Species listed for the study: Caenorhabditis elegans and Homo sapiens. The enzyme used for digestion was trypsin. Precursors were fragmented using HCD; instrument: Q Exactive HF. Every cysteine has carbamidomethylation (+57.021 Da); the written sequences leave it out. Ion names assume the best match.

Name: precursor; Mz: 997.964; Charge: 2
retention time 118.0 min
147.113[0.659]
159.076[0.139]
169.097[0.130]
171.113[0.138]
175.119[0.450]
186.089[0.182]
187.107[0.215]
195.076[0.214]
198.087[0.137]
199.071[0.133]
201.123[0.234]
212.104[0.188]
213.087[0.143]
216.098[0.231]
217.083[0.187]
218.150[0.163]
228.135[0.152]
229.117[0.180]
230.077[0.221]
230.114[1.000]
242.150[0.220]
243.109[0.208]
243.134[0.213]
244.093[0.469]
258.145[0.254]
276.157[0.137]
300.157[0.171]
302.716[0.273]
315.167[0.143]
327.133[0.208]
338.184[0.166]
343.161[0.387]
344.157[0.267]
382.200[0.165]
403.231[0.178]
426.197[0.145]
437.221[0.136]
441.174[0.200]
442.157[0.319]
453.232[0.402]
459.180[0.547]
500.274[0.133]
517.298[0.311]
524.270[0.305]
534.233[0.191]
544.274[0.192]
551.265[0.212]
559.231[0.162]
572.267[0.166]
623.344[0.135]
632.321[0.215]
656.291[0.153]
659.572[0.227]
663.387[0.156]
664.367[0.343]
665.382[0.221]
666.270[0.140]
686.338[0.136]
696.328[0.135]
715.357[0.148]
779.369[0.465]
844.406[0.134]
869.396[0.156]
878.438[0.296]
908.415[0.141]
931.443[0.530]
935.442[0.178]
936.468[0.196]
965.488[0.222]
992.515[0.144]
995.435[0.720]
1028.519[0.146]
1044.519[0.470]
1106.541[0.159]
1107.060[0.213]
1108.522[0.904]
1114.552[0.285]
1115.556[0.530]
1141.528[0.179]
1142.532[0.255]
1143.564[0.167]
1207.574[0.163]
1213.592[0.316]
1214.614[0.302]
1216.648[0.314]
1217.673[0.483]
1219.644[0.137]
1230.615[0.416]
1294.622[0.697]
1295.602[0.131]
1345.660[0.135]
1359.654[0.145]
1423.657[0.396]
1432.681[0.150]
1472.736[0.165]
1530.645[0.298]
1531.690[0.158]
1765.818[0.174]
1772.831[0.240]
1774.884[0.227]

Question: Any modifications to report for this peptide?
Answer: Yes. To report: oxidation on M12.

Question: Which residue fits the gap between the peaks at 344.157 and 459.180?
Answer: Gap 115.023: aspartate (D), residue mass 115.027.

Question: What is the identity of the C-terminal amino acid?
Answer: K, lysine.

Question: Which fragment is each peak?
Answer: y1+ 147.11 | b2-H2O+ 212.10 | b2-NH3+ 213.09 | b2+ 230.11 | y2-H2O+ 258.15 | y2+ 276.16 | b3-NH3+ 327.13 | internal NDL 343.16 | b3+ 344.16 | b4-H2O+ 441.17 | b4-NH3+ 442.16 | b4+ 459.18 | y4-NH3+ 500.27 | y4+ 517.30 | a5+ 544.27 | b5+ 572.27 | y5+ 632.32 | y6-CH4SO+ 715.36 | y6+ 779.37 | y7-CH4SO+ 844.41 | b8-H2O+ 869.40 | y8-CH4SO+ 931.44 | y8+ 995.44 | y9-CH4SO+ 1044.52 | y9+ 1108.52 | y10+ 1207.57 | y11-CH4SO+ 1230.62 | y11+ 1294.62 | y12+ 1423.66 | y15+ 1765.82

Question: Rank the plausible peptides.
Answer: TQNDLESVISEM(+15.99)DQLEK
Probability: 99%
Next best: none

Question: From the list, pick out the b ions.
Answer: b2, b3, b4 and b5.

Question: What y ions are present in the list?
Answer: y1, y2, y4, y5, y6, y8, y9, y10, y11, y12 and y15.

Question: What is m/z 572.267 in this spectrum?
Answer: What appears at m/z 572.267 is b5+, namely the first 5 residues (TQNDL), charge 1+.